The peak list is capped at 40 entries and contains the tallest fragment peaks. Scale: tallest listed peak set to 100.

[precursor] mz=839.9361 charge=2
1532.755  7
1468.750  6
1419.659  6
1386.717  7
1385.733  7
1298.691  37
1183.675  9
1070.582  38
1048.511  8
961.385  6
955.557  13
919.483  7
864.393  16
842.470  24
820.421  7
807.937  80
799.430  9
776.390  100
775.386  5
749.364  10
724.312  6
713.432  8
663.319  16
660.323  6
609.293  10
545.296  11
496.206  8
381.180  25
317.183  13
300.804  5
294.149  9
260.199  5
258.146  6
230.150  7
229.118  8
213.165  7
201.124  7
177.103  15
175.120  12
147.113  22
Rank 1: RTLQTLEIDLDSM[Oxidation]K 99%
PTMs: oxidation on M13; Calculated monoisotopic mass: 1677.8607 Da; Protein match: Keratin, type I cytoskeletal 18 (Krt18, Q5BJY9); Position in protein: 294-307; Protein's organism: Rattus norvegicus; Precursor neutral mass: 1677.858 Da; Stretches of unproven order: R1-L6
Annotated peaks:
ion	m/z
y1	147.113
y2-64	230.150
y2	294.149
y3-64	317.183
y3	381.180
y4	496.206
y5-64	545.296
y5	609.293
y6-64	660.323
b6	713.432
y6	724.312
precursor-64(2+)	807.937
b7	842.470
b8	955.557
b9	1070.582
b10	1183.675
b11	1298.691
b12	1385.733
b13	1532.755

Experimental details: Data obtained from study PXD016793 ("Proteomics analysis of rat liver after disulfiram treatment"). Sample organism: Rattus norvegicus. Recorded for this sample: strain: Sprague-Dawley; material: liver; treatment: none (standard diet alone); dose: 0 mg/kg body weight; medium: standard diet; time: 12 weeks. Enzyme: trypsin. Acquired on Q Exactive with HCD.